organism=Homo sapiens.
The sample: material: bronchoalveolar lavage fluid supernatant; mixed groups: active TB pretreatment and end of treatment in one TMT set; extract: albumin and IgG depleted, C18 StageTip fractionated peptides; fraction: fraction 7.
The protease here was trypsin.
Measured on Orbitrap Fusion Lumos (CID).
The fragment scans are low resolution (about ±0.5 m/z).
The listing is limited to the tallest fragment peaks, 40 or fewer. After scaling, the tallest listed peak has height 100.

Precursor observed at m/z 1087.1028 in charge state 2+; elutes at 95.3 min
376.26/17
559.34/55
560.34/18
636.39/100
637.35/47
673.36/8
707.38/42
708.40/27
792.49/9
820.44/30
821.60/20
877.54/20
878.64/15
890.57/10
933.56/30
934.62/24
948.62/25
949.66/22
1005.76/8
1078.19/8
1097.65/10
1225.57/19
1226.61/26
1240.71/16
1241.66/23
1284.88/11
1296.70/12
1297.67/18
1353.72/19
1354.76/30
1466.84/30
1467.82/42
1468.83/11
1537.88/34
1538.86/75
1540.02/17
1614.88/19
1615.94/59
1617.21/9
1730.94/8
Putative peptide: (tmt)-TLDGGFIYEAGLAPYK(tmt) - 0.99
Modified residues: a TMT 6/10/11-plex tag on the N-terminus and a TMT 6/10/11-plex tag on K16
Formula: C97[13C]8H159N19[15N]2O28
Precursor mass error: +1.7 ppm
Explained intensity: 55%
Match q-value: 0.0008
From protein: Lactotransferrin (LTF, P02788)
Position in protein: 77-92
Protein's organism: Homo sapiens
Observed mass: 2172.191 Da
Specificity: one end was not made by the enzyme
Order taken from the database: T1-D3, F6-I7, Y8-E9, G11-L12, P14-Y15
Fragment ions:
| m/z | ion |
|---|---|
| 376.26 | y1 |
| 559.34 | b3 |
| 560.34 | b3 isotope |
| 636.39 | y3 |
| 637.35 | y3 isotope |
| 673.36 | b5 |
| 707.38 | y4 |
| 792.49 | a6 |
| 820.44 | b6 or y5 |
| 877.54 | y6 |
| 933.56 | b7 |
| 948.62 | y7 |
| 1078.19 | parent-H2O++ |
| 1225.57 | b9 |
| 1240.71 | y9 |
| 1296.70 | b10 |
| 1353.72 | y10 or b11 |
| 1466.84 | b12 |
| 1537.88 | b13 |
| 1614.88 | y13 |